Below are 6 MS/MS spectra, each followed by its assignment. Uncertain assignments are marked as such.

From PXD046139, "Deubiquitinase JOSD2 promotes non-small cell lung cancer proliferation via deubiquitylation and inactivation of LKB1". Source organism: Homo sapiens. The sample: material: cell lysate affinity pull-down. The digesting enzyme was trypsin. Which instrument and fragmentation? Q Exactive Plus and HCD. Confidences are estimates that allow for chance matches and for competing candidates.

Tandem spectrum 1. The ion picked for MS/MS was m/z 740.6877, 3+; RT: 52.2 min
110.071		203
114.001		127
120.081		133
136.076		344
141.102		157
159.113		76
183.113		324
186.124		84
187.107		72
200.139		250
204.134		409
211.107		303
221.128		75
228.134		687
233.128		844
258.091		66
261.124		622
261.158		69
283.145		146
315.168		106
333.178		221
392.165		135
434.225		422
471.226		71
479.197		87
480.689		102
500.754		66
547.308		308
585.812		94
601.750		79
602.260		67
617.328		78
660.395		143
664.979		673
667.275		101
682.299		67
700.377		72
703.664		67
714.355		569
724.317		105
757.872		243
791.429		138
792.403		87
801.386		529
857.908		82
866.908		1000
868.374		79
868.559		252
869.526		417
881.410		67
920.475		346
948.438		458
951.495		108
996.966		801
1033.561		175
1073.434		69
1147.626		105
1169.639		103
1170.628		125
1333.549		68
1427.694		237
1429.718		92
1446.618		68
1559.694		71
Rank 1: INPYMSSPC[Carbamidomethyl]HIEMILTEK[Carbamidomethyl] (confidence 75%) or none of these (confidence 25%)
Identified fragments:
| m/z | ion |
|---|---|
| 204.134 | y1 |
| 333.178 | y2 |
| 434.225 | y3 |
| 547.308 | y4 |
| 660.395 | y5 |
| 791.429 | y6 |
| 920.475 | y7 |
| 1033.561 | y8 |
| 1170.628 | y9 |
| 585.812 | y9^2 |
| 1427.694 | y11 |
| 714.355 | y11^2 |
| 757.872 | y12^2 |
| 801.386 | y13^2 |
| 866.908 | y14^2 |
| 948.438 | y15^2 |
| 996.966 | y16^2 |
| 664.979 | y16^3 |
| 228.134 | b2 |
| 186.124 | y1-H2O |
| 187.107 | y1-NH3 |
| 315.168 | y2-H2O |
| 857.908 | y14-H2O^2 |
| 211.107 | b2-NH3 |
| 471.226 | b4-NH3 |
| 602.260 | b5-NH3 |
| 200.139 | a2 |
| 233.128 | internal PY-CO |
| 258.091 | internal PC[Carbamidomethyl] |
| 261.124 | internal PY |
| 392.165 | internal PYM |
| 479.197 | internal PYMS |
| 110.071 | imm H |
| 136.076 | imm Y |

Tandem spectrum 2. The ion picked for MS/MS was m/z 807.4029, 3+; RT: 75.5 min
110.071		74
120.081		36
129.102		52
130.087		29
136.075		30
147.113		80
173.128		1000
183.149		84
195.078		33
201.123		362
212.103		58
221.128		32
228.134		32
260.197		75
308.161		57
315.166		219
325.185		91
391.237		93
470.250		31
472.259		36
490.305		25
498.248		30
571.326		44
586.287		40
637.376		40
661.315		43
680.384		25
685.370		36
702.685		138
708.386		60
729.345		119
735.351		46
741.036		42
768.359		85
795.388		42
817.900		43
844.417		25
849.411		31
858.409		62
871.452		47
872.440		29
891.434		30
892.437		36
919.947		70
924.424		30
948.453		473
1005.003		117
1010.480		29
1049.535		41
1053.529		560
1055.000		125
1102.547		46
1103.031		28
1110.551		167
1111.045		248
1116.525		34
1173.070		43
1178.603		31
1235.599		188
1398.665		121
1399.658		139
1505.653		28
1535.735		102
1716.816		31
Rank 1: SINPLGGFVHYGEVTN[Ammonia-loss]DFVMLK (confidence 70%) or none of these (confidence 30%)
Identified fragments:
| m/z | ion |
|---|---|
| 147.113 | y1 |
| 260.197 | y2 |
| 391.237 | y3 |
| 490.305 | y4 |
| 637.376 | y5 |
| 849.411 | y7 |
| 1049.535 | y9 |
| 1235.599 | y11 |
| 1398.665 | y12 |
| 1535.735 | y13 |
| 768.359 | y13^2 |
| 817.900 | y14^2 |
| 891.434 | y15^2 |
| 919.947 | y16^2 |
| 948.453 | y17^2 |
| 1005.003 | y18^2 |
| 1053.529 | y19^2 |
| 702.685 | y19^3 |
| 1110.551 | y20^2 |
| 201.123 | b2 |
| 315.166 | b3 |
| 129.102 | y1-H2O |
| 130.087 | y1-NH3 |
| 173.128 | a2 |
| 212.103 | internal NP |
| 228.134 | internal IN |
| 325.185 | internal INP |
| 472.259 | internal PLGGF |
| 571.326 | internal PLGGFV |
| 110.071 | imm H |
| 120.081 | imm F |
| 136.075 | imm Y |
| 1111.045 | y20^2 13C |
| 1399.658 | y12 13C |

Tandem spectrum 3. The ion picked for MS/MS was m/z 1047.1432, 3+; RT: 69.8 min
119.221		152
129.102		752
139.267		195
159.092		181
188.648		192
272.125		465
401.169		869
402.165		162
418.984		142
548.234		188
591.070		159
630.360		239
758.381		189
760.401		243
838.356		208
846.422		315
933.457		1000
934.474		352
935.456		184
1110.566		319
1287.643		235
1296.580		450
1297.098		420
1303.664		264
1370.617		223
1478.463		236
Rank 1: [Carbamidomethyl]-VDEFPLC[Carbamidomethyl]GHMVSDEYEQLSSEALEAAR (confidence 35%) or none of these (confidence 65%)
Identified fragments:
| m/z | ion |
|---|---|
| 630.360 | y6 |
| 846.422 | y8 |
| 933.457 | y9 |
| 1303.664 | y12 |
| 1296.580 | y23^2 |
| 272.125 | b2 |
| 401.169 | b3 |
| 548.234 | b4 |
| 758.381 | b6 |
| 129.102 | a1 |

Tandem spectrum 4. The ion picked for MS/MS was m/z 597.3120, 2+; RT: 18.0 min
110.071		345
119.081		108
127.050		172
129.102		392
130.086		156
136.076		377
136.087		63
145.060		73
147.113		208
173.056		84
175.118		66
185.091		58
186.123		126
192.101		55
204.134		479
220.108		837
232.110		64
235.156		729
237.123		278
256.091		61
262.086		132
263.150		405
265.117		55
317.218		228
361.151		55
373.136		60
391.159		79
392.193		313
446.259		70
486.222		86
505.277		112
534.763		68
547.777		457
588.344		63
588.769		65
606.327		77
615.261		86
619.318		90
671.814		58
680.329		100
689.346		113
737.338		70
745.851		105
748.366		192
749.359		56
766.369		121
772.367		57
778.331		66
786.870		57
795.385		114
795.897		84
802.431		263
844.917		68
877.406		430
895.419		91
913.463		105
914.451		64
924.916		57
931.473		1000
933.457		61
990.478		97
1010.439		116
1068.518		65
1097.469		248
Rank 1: [Delta:H(2)C(2)]-VHELNEEIGK (confidence 65%) or none of these (confidence 35%)
Identified fragments:
| m/z | ion |
|---|---|
| 147.113 | y1 |
| 204.134 | y2 |
| 317.218 | y3 |
| 446.259 | y4 |
| 689.346 | y6 |
| 802.431 | y7 |
| 931.473 | y8 |
| 263.150 | b2 |
| 392.193 | b3 |
| 505.277 | b4 |
| 619.318 | b5 |
| 748.366 | b6 |
| 877.406 | b7 |
| 129.102 | y1-H2O |
| 130.086 | y1-NH3 |
| 186.123 | y2-H2O |
| 913.463 | y8-H2O |
| 914.451 | y8-NH3 |
| 235.156 | a2 |
| 373.136 | internal NEE |
| 486.222 | internal ELNE |
| 110.071 | imm H |

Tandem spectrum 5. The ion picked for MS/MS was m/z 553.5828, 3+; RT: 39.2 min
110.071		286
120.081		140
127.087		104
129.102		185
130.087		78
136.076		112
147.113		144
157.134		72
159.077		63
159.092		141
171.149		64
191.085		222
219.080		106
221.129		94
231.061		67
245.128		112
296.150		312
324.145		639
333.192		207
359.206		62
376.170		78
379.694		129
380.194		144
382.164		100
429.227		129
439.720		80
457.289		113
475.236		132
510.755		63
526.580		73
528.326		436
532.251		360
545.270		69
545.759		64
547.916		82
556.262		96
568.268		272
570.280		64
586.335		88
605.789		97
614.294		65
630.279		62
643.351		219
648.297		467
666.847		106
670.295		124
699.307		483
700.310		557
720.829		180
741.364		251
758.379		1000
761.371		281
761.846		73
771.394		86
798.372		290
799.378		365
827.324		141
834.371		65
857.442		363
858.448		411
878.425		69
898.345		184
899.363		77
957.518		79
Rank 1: M[Oxidation]ATEVAADALGEEWK and a sodium ion in place of a proton (+21.982 Da), position not fixed by the fragments (confidence 90%)
Identified fragments:
| m/z | ion |
|---|---|
| 147.113 | y1 |
| 333.192 | y2 |
| 648.297 | y5 |
| 761.371 | y6 |
| 556.262 | y10^2 |
| 605.789 | y11^2 |
| 720.829 | y13^2 |
| 219.080 | b2 |
| 827.324 | b8 |
| 898.345 | b9 |
| 129.102 | y1-H2O |
| 130.087 | y1-NH3 |
| 630.279 | y5-H2O |
| 191.085 | a2 |
| 532.251 | precursor-CH4SO^3 |
| 547.916 | precursor-NH3^3 |
| 159.092 | imm W |

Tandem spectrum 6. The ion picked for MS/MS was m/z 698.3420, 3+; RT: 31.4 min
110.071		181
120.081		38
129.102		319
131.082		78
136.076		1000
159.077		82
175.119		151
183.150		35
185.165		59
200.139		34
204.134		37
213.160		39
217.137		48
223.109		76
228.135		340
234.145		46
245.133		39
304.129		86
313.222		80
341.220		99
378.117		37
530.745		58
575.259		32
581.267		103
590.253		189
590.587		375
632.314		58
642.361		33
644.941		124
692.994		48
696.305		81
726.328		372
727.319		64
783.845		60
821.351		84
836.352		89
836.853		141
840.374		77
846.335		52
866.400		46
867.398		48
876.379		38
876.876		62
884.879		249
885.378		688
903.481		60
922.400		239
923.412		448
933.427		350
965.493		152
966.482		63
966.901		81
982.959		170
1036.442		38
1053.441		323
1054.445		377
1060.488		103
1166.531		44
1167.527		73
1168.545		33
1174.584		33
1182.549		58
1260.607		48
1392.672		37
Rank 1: KVWLDPNETNEIANANSR and a sodium ion in place of a proton (+21.982 Da), position not fixed by the fragments (confidence 30%) or none of these (confidence 70%)
Identified fragments:
| m/z | ion |
|---|---|
| 175.119 | y1 |
| 632.314 | y6 |
| 726.328 | y13^2 |
| 783.845 | y14^2 |
| 840.374 | y15^2 |
| 933.427 | y16^2 |
| 982.959 | y17^2 |
| 642.361 | b5 |